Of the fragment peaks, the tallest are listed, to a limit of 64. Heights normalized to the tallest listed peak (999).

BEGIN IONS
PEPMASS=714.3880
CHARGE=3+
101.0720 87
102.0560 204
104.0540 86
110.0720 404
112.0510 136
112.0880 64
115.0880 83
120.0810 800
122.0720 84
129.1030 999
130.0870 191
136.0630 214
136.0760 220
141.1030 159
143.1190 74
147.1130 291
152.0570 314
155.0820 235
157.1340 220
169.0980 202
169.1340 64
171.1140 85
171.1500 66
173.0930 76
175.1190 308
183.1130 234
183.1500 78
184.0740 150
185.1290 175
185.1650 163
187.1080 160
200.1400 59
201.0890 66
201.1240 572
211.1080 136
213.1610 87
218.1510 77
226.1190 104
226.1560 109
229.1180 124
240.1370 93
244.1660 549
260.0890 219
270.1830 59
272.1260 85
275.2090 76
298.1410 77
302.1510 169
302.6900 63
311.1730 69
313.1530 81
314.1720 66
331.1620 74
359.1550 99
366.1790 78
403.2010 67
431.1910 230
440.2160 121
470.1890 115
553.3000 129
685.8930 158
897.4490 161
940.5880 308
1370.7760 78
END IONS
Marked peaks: 102.0560 = a1; 120.0810 = imm(F); 129.1030 = y1-H2O; 130.0870 = y1-NH3; 147.1130 = y1; 201.1240 = a2; 211.1080 = b2-H2O; 226.1190 = internal-APG; 229.1180 = b2; 240.1370 = internal-PAA; 260.0890 = internal-SDG; 270.1830 = internal-GVI; 272.1260 = internal-DGV; 275.2090 = y2; 298.1410 = b3-H2O; 302.1510 = internal-PGF; 311.1730 = internal-PAAA; 314.1720 = internal-AEI; 359.1550 = internal-VSDG; 440.2160 = internal-PAAAE; 470.1890 = b5-H2O; 553.3000 = internal-PAAAEI; 685.8930 = y13++; 940.5880 = y9; 1370.7760 = y13
Match: EVSDGVIAPGFEPAAAEILKK, good, 90%
Theoretical neutral mass: 2140.1416 Da
Precursor error: +0.3 ppm
Matched intensity: 48%
Taxon: Neurospora crassa

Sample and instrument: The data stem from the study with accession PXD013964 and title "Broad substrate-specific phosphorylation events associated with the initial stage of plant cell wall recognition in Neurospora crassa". Organism of origin: Neurospora crassa. Sample conditions: strain: FGSC 2489; genotype: wild type; medium: Vogel's salts, pre-grown on 2% sucrose; treatment: D-xylose; dose: 2 mM; time: 2 minute; extract: IMAC phosphopeptide enrichment. Digestion of the proteins employed trypsin. MS used: Q Exactive.